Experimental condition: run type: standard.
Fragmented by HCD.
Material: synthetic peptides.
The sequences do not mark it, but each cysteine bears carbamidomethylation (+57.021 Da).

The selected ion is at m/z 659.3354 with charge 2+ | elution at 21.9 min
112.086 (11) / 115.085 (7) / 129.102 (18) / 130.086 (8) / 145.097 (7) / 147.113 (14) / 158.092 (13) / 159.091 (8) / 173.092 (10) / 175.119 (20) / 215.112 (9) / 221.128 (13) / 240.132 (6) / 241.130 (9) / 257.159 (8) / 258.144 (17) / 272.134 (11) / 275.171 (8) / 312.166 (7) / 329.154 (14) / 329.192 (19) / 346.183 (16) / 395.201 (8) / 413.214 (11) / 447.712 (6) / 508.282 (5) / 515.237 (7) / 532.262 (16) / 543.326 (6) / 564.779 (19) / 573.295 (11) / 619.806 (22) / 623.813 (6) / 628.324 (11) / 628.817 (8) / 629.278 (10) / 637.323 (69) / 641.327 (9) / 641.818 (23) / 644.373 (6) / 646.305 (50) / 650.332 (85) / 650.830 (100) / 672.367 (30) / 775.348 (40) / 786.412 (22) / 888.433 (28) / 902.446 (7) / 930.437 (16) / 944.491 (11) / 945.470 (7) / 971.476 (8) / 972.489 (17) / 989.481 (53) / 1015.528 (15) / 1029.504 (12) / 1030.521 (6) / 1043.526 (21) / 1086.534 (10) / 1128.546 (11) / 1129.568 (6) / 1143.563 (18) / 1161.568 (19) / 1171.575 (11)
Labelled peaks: 175.119 y1 +R | 346.183 y4 +GGG | 532.262 y5 +W | 646.305 y6 +N | 775.348 y7 +E | 888.433 y8 +I | 989.481 y9 +T | 573.295 y10(2+) +R | 623.813 y11(2+) +T | 173.092 b2 +AT | 329.192 b3 +R | 543.326 b5 +TI | 672.367 b6 +E | 786.412 b7 +N | 972.489 b8 +W | 1029.504 b9 +G | 1086.534 b10 +G | 1143.563 b11 +G | 158.092 y1-17 | 215.112 y2-17 | 272.134 y3-17 | 329.154 y4-17 | 515.237 y5-17 | 629.278 y6-17 | 971.476 y9-18 | 1128.546 y10-17 | 564.779 y10-17(2+) | 312.166 b3-17 | 413.214 b4-17 | 145.097 a2 | 644.373 a6 | 944.491 a8 | 650.332 parent-18(2+) | 650.830 parent-17(2+) | 112.086 imm R-17 | 159.091 imm W
Candidate peptides:
1. ATRTIENWGGGR (0.99)
PTMs: none; Molecular formula: C55H88N20O18; Calculated mass: 1316.6585 Da; Precursor mass error: -1.7 ppm; Intensity explained: 66%; Cleavages seen: 11 of 11; Precursor neutral mass: 1316.656 Da